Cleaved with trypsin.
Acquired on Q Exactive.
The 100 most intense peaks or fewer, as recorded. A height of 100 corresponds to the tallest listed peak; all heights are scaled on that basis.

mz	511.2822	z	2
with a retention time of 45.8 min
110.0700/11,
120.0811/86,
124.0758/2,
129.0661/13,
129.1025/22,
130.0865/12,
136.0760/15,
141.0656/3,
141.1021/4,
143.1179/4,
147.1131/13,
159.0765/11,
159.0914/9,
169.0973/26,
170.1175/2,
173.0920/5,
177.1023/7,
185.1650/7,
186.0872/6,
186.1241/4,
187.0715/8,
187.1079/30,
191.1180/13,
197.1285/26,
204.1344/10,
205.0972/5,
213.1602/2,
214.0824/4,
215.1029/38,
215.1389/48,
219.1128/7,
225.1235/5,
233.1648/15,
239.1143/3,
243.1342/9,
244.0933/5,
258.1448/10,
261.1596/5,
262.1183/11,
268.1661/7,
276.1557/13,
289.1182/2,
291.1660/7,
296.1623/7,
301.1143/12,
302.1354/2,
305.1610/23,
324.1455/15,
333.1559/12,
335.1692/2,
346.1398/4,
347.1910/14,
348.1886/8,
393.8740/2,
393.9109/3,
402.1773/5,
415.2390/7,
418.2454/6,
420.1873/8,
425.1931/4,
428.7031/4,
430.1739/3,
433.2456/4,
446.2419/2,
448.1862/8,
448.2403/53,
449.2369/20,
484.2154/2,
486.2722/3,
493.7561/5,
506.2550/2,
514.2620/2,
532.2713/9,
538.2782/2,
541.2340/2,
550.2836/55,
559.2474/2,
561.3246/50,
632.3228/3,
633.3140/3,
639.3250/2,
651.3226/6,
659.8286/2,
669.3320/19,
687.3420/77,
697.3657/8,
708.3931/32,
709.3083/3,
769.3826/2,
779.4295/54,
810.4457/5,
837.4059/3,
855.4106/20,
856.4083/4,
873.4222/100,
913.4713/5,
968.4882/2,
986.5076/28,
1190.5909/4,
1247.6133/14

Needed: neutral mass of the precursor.
That works out to 1020.550 Da: (m/z − 1.00728) × 2.

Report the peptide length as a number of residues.
Residues: 9.

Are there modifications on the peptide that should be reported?
No modifications to list.

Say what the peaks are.
147.1131 [y1 +K], 276.1557 [y2 +E], 347.1910 [y3 +A], 448.2403 [y4 +T], 561.3246 [y5 +I], 708.3931 [y6 +F], 779.4295 [y7 +A], 243.1342 [b2 +EI], 129.1025 [y1-H2O], 130.0865 [y1-NH3], 258.1448 [y2-H2O], 225.1235 [b2-H2O], 296.1623 [b3-H2O], 215.1389 [a2], 302.1354 [int(TAE)], 433.2456 [int(AFIT)], 120.0811 [imm F]

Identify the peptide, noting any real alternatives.
EIAFITAEK, 99%
Likely interfering peptide: VDAGGFIWHTTGSGK, charge 3, m/z 511.59; its peaks: 204.1344 [y2], 215.1029 [b2], 291.1660 [y3], 348.1886 [y4], 449.2369 [y5], 550.2836 [y6], 687.3420 [y7], 873.4222 [y8], 986.5076 [y9], 1190.5909 [y11], 1247.6133 [y12]